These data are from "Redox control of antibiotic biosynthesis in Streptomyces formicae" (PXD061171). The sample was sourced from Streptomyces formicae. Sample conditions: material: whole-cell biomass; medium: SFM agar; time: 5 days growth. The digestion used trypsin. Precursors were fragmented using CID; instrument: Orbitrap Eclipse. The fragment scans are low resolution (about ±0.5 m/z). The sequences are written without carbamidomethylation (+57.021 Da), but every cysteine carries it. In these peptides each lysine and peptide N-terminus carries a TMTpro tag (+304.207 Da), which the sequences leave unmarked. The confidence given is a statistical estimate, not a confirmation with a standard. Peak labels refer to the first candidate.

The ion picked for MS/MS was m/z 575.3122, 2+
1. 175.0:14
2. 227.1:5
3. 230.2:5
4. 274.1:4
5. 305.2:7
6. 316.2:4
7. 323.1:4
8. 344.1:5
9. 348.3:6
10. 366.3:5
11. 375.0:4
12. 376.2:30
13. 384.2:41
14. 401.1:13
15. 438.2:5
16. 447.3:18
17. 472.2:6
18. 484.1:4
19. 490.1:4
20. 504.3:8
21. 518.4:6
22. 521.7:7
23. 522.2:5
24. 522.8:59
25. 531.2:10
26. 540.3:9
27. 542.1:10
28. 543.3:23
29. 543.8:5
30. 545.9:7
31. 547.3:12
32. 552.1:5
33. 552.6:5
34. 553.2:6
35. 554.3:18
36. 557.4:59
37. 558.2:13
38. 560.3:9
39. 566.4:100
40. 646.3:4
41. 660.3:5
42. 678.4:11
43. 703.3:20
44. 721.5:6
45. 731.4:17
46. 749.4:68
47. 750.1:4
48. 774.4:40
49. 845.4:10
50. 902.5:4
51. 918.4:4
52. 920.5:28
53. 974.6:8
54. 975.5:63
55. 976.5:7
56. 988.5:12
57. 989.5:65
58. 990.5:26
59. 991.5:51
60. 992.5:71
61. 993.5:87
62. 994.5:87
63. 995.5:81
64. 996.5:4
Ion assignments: y(1) at 175.0; y(3) at 401.1; y(4) at 472.2; y(6) at 646.3; y(7) at 703.3; y(8) at 774.4; b(1) at 376.2; b(2) at 447.3; b(3) at 504.3; b(5) at 678.4; b(6) at 749.4; b(8) at 975.5; y(3)-17 at 384.2; y(5)-17 at 542.1; b(5)-18 at 660.3; b(6)-18 at 731.4; a(1) at 348.3; a(6) at 721.5; precursor-18^2+ at 566.4; b(8) 13C at 976.5
Matches: {"AAGSSAPER": "firm, 99%"}
PTMs: only the fixed ones
Calculated monoisotopic mass: 1148.6110 Da
Share of listed intensity explained: 36%
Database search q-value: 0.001
From protein: Transcriptional regulator, TetR family (KY5_1072, A0A291Q2V2)
Residues: 144-152
Residues whose order the peaks leave open: P7-E8